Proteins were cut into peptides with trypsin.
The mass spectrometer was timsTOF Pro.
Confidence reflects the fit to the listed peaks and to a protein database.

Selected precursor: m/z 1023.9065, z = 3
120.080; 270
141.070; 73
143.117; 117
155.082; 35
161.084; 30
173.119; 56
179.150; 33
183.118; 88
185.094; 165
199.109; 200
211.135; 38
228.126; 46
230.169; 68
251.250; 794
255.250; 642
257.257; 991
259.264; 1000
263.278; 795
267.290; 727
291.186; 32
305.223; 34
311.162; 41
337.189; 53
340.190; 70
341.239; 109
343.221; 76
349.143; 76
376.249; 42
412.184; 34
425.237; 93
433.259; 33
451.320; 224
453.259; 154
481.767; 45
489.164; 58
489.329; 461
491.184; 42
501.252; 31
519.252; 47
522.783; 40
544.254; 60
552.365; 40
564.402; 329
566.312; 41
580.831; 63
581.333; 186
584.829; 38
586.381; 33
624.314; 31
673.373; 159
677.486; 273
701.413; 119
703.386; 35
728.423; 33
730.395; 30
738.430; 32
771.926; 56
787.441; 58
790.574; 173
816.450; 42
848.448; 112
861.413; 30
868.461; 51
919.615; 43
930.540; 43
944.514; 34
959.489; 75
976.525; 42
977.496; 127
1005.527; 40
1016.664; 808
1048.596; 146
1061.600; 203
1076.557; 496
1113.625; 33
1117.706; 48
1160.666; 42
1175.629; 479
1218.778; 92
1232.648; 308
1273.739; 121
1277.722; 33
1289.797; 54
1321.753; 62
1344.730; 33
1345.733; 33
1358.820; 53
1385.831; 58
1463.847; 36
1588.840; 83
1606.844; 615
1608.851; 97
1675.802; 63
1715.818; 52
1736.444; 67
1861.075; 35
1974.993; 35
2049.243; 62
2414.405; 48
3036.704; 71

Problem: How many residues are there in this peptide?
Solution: Residues: 23.

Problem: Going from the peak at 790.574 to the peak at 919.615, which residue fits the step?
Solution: gap=129.041; residue=glutamate (E); residue mass=129.043

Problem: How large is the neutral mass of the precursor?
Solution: It is 3068.698 Da, since (m/z − 1.00728) × 3 gives that value.

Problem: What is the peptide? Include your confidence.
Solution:
#1 (tmtpro)-ALPDM(ox)EVVGLNFSSATTPELLLK(tmtpro) [99%]

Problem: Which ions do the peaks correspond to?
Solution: {"F immonium": 120.080, "b1": 376.249, "y1": 451.320, "int PDM(ox)E": 489.164, "b2": 489.329, "y2": 564.402, "b3": 586.381, "y3": 677.486, "b4": 701.413, "y4": 790.574, "b5": 848.448, "y5": 919.615, "b6-H2O": 959.489, "b6": 977.496, "y6": 1016.664, "b7": 1076.557, "y7": 1117.706, "b8": 1175.629, "b9": 1232.648, "y9": 1289.797, "b10": 1345.733, "y10-H2O": 1358.820, "y11": 1463.847, "b12-H2O": 1588.840, "b12": 1606.844}

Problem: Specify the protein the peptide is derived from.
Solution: Cytoplasmic dynein 1 heavy chain 1 (Dync1h1, A0A8C2QIZ6), residues 2615 to 2637; number of other genes with the same peptide: 2.

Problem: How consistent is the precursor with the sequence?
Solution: m/z (calc) = 1023.9061; error = +0.4 ppm.